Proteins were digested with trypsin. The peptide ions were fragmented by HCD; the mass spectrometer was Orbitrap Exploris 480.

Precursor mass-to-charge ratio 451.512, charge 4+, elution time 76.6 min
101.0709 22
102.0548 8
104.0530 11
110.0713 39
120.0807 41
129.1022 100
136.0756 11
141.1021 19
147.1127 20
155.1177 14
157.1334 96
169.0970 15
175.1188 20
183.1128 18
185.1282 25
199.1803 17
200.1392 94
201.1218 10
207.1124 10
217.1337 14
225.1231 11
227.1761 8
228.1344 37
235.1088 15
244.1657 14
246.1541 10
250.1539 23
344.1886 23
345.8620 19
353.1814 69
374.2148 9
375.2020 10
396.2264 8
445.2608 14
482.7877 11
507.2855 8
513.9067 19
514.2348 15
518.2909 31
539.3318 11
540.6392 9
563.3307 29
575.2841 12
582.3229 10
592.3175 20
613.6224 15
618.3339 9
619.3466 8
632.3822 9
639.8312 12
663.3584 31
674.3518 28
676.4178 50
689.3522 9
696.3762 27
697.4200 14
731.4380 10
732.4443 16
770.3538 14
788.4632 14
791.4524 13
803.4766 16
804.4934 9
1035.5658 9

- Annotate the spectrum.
  101.0709 imm. Q; 120.0807 imm. F; 157.1334 a2; 175.1188 y1; 185.1282 b2; 345.8620 y9^3+; 374.2148 y3; 396.2264 y7^2+; 507.2855 y14^3+; 518.2909 y9^2+; 575.2841 y5-17; 582.3229 y11^2+; 592.3175 y5; 639.8312 y12^2+; 663.3584 y6; 696.3762 y13^2+; 697.4200 b7; 791.4524 y7; 1035.5658 y9

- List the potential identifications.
  ALVKLDGAPFKAFAAQR
Confidence: 0.99
Not ruled out: none found